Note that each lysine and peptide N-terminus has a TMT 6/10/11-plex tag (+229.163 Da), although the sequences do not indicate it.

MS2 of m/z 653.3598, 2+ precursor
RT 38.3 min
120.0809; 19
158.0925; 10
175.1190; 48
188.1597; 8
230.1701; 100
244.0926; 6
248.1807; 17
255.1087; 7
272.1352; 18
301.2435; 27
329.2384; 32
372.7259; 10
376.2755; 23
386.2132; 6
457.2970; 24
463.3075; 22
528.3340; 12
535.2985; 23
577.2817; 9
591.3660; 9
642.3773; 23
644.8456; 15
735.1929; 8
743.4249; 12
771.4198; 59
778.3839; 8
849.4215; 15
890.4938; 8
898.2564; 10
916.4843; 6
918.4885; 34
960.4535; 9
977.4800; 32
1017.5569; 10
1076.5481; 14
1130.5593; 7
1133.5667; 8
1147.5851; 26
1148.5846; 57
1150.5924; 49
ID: VQANEFVNR (secure)
Modifications: only the fixed ones; Molecular formula: C54[13C]4H93N16[15N]O17; Calculated monoisotopic mass: 1304.7040 Da; Bonds covered: 8 of 8; Observed mass: 1304.705 Da
Peak annotations:
120.0809  imm F
158.0925  y1-NH3
175.1190  y1
230.1701  cleaved tag
244.0926  int(NE)
272.1352  y2-NH3
301.2435  a1
329.2384  b1
457.2970  b2
528.3340  b3
535.2985  y4
642.3773  b4
644.8456  prec-NH3++
743.4249  a5
771.4198  b5
778.3839  y6
849.4215  y7
890.4938  a6
918.4885  b6
960.4535  y8-NH3
977.4800  y8
1017.5569  b7

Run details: The sample originates from Drosophila melanogaster. Conditions of this sample: run type: fraction series; strain: w1118; material: thorax (skeletal muscle), male; mixed conditions: age 1 week and 8 weeks; fraction: 14. The proteins had been digested by trypsin. The instrument in this experiment was Orbitrap Fusion; ions were fragmented by HCD.